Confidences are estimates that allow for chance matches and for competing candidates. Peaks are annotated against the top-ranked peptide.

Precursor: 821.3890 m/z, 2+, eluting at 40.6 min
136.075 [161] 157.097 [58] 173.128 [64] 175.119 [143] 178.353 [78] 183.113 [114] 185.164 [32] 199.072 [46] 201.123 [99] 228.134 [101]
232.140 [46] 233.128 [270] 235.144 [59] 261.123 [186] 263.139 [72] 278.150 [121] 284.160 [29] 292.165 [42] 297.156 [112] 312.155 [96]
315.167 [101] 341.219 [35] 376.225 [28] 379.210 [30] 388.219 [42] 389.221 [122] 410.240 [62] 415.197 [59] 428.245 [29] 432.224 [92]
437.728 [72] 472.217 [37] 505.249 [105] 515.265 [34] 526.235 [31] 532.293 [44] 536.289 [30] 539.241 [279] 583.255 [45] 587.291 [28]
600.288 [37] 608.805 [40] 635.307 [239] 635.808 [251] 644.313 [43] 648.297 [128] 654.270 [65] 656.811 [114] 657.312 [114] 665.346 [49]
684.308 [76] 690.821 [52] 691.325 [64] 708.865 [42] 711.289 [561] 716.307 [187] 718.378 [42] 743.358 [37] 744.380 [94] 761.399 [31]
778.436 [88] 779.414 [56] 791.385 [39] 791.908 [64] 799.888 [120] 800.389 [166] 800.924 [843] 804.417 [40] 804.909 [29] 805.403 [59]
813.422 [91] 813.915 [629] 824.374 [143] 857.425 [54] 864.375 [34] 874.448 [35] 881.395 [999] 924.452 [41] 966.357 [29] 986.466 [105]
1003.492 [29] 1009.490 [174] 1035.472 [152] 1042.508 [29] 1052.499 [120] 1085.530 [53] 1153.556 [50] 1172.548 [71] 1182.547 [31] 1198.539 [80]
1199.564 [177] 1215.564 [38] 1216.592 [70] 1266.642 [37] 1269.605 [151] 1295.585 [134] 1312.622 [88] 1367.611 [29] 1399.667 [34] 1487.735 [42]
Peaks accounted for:
ion	m/z
y(1) +R	175.12
y(2) +G	232.14
y(3) +F	379.21
y(4) +C(+57.02)	539.24
y(5) +D	654.27
y(6) +G	711.29
y(7) +I	824.37
y(8) +G	881.40
y(9) +K(+43.01)	1052.50
y(10) +Y	1215.56
y(11) +P	1312.62
y(11)^2+	656.81
b(2) +LS	201.12
y(8)-NH3	864.38
y(9)-NH3	1035.47
y(10)-NH3	1198.54
y(11)-NH3	1295.59
y(11)-NH3^2+	648.30
b(2)-H2O	183.11
b(3)-H2O	312.16
b(7)-H2O	800.39
b(10)-H2O	1085.53
a(2)	173.13
int. GIG	228.13
int. PYK(+43.01)	432.22
imm(Y)	136.08
y(11)^2+ iso1	657.31
Top candidate: LSEPYK(+43.01)GIGDC(+57.02)FGR
Match confidence: 85%
Mods: carbamylation on K6 and carbamidomethylation on C11
Calculated monoisotopic mass: 1640.7617 Da
Intensity explained: 39%
Measured neutral mass: 1640.763 Da
Stretches of unproven order: L1-S2

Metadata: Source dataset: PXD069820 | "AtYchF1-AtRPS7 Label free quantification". This sample is of Arabidopsis thaliana origin. Peptides were generated by digestion with trypsin. MS instrument: Orbitrap Fusion Lumos | fragmentation: HCD.